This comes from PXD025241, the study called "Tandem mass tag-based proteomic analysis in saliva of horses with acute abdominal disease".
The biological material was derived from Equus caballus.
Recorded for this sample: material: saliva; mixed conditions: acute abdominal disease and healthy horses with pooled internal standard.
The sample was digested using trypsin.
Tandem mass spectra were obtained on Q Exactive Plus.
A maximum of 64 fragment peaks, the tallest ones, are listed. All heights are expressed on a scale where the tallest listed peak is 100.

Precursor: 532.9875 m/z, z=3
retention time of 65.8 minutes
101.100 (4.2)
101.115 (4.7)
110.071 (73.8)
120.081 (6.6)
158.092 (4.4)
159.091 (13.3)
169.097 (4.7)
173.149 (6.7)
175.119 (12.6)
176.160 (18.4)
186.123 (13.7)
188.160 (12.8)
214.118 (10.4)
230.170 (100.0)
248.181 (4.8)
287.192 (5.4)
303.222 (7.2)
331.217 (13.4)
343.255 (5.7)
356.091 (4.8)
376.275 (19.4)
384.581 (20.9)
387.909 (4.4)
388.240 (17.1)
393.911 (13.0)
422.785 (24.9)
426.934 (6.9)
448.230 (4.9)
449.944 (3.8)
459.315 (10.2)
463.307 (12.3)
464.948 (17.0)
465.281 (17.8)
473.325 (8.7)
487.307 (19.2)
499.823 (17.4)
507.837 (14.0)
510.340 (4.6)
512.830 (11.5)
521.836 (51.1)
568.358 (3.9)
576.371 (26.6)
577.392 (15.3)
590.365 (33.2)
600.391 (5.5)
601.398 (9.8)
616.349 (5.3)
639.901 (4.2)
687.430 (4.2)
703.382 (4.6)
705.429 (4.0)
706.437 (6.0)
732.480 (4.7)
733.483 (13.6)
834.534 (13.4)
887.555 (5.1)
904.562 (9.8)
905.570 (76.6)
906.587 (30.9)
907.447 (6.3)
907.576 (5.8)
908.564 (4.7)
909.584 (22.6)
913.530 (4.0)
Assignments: immonium H at 110.071; tag ion at 230.170; b1 at 343.255; b4++ at 422.785; a3 at 459.315; b3 at 487.307; b6-H2O++ at 512.830; b6++ at 521.836; b7++ at 590.365; b8++ at 639.901
Assignment: (tmt)-LSGK(tmt)PTHVNVS [95%]
Chemical formula: C65[13C]8H123N17[15N]2O20; Calculated mass: 1595.9401 Da; Explained intensity: 35%; Bonds covered: 6 of 10; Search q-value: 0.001